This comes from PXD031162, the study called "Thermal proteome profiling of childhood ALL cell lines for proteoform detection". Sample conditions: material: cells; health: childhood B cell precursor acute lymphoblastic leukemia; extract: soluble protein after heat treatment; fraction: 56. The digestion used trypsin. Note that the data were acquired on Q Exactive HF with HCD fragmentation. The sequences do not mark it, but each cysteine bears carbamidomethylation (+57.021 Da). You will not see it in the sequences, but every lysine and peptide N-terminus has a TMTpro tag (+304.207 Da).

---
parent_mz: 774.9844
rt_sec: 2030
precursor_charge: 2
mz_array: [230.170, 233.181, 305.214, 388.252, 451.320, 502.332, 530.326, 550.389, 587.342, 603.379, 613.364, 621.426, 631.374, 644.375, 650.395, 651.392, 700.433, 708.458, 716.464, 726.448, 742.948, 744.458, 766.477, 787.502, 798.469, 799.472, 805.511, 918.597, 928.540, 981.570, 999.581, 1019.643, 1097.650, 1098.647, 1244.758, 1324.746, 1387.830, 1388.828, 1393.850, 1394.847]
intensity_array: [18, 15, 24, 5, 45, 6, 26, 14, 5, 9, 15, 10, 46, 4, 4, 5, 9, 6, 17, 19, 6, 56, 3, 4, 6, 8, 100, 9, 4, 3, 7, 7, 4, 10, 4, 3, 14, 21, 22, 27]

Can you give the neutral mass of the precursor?
1547.954 Da, i.e. (m/z − 1.00728) × 2.

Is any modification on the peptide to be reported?
Modifications to report: none.

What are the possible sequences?
1) PQTLPSAVK | 99%

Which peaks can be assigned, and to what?
m/z 305.214: whole tag
m/z 451.320: y1
m/z 502.332: a2
m/z 530.326: b2
m/z 550.389: y2
m/z 603.379: a3
m/z 613.364: b3-H2O
m/z 621.426: y3
m/z 631.374: b3
m/z 708.458: y4
m/z 716.464: a4
m/z 726.448: b4-H2O
m/z 744.458: b4
m/z 766.477: prec-NH3++
m/z 787.502: y5-H2O
m/z 805.511: y5
m/z 918.597: y6
m/z 928.540: b6
m/z 981.570: b7-H2O
m/z 999.581: b7
m/z 1019.643: y7
m/z 1098.647: b8

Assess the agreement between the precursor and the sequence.
Calculation gives m/z 774.9839, hence an error of +0.7 ppm.

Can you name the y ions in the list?
y1, y2, y3, y4, y5, y6 and y7.